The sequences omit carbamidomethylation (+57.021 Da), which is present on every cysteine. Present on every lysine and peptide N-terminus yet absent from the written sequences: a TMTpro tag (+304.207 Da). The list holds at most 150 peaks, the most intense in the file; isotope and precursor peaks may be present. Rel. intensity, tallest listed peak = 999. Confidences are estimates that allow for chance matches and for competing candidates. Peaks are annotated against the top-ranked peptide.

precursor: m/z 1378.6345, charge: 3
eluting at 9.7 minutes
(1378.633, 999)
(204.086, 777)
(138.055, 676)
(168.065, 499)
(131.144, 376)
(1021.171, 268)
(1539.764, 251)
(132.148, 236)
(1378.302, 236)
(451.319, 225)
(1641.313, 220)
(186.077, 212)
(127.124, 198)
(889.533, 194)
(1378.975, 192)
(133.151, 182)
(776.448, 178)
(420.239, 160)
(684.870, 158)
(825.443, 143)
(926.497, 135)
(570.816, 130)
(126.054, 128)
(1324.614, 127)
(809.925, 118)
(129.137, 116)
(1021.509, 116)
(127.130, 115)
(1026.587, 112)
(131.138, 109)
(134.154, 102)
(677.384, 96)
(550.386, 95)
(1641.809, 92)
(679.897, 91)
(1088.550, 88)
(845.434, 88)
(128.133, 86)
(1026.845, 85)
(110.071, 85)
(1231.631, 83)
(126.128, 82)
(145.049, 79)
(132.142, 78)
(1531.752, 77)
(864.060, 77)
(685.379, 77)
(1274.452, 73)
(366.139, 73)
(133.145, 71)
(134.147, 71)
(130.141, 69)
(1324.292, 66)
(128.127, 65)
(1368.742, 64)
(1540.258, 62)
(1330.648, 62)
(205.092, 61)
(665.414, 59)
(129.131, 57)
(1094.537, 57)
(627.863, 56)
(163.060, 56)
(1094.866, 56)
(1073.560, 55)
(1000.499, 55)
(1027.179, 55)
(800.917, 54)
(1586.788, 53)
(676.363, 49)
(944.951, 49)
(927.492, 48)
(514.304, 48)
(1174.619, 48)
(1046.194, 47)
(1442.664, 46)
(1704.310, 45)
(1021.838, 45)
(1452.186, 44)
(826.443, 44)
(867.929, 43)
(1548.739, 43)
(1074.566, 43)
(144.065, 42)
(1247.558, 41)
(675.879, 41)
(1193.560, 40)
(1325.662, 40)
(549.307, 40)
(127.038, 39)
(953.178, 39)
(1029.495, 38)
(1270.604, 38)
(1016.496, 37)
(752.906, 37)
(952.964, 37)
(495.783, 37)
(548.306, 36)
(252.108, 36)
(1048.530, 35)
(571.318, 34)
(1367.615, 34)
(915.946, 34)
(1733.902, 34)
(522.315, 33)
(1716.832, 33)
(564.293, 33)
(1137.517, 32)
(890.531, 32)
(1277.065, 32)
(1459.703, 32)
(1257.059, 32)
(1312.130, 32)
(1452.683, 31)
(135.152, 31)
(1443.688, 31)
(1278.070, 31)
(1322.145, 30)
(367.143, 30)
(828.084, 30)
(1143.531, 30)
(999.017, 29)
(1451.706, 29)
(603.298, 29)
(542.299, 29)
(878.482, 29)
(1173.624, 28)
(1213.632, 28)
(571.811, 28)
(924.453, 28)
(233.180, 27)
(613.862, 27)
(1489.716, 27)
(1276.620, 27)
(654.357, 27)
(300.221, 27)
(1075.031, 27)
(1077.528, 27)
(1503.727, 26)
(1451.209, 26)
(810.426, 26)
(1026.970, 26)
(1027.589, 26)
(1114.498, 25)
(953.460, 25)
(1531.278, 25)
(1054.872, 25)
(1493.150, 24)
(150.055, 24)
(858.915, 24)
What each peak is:
ion	m/z
y1 +K	451.319
y2 +V	550.386
y3 +D	665.414
y4 +C	825.443
y5 +T	926.497
y6 +F	1073.560
y7 +T	1174.619
y8 +G	1231.631
b1 +D	420.239
b3 +GS	564.293
b4 +I	677.384
b5 +V	776.448
b6 +I	889.533
b7 +H	1026.587
b8^2 +N	570.816
b10 +LD	1368.742
b10^2	684.870
b12^2 +YS	809.925
b14^2 +DN	924.453
b15^2 +G	952.964
y8-H2O	1213.632
y10-H2O	1442.664
y10-NH3	1443.688
y17-NH3^2	1143.531
b10-H2O^2	675.879
b10-NH3^2	676.363
b12-H2O^2	800.917
b13-NH3	1716.832
b14-NH3^2	915.946
HexNAc fragment oxonium	138.055
HexNAc fragment oxonium	144.065
HexNAc-2H2O oxonium	168.065
HexNAc-H2O oxonium	186.077
HexNAc oxonium	204.086
HexHexNAc oxonium	366.139
Y0^3	1026.845
Y1^3	1094.537
Y5^3	1324.292
Y0^2	1539.764
Y1^2	1641.313
parent^3	1378.302
int. HN	252.108
Imm-H	110.071
reporter	126.128
reporter	127.124
reporter	127.130
reporter	128.127
reporter	128.133
reporter	129.131
reporter	129.137
reporter	130.141
reporter	131.138
reporter	131.144
reporter	132.142
reporter	132.148
reporter	133.145
reporter	133.151
reporter	134.147
reporter	134.154
reporter	135.152
HexNAc oxonium M+1	205.092
HexHexNAc oxonium M+1	367.143
b8^2 M+1	571.318
b12^2 M+1	810.426
y4 M+1	826.443
b6 M+1	890.531
y5 M+1	927.492
b15^2 M+1	953.460
Y0^3 M+1	1027.179
y6 M+1	1074.566
Y1^3 M+1	1094.866
parent^3 M+1	1378.633
parent^3 M+2	1378.975
Y0^2 M+1	1540.258
Y1^2 M+1	1641.809
Best match: DGSIVIHNLDYSDN[Glycan:HexNAc2Hex4]GTFTCDVK with an M+1 precursor - 90%
Mods: an N-glycan of composition HexNAc2Hex4 on N14
Monoisotopic mass: 4131.8962 Da
Matched intensity: 73%
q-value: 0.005
Neutral mass: 4132.882 Da (M+1 peak)

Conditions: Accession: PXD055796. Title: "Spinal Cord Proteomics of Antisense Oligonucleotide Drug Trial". The specimen is from Homo sapiens. The digest was prepared with trypsin. MS instrument: Orbitrap Astral | fragmentation: HCD.